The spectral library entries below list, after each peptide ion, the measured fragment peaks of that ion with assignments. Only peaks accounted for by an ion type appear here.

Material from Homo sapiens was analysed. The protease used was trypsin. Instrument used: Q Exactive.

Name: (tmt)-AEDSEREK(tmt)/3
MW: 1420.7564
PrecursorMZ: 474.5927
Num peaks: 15
112.087 37 imm(R-17)
230.170 100 cleaved tag
273.212 7 a1
301.207 14 b1
331.215 14 y3(2+)
376.275 31 y1
430.249 19 b2
439.249 28 y5(2+)
487.308 10 y2-18
505.317 24 y2
545.276 59 b3
632.311 20 b4
644.391 9 y3-17
733.355 8 a5
761.350 7 b5
Chance of being right: 0.99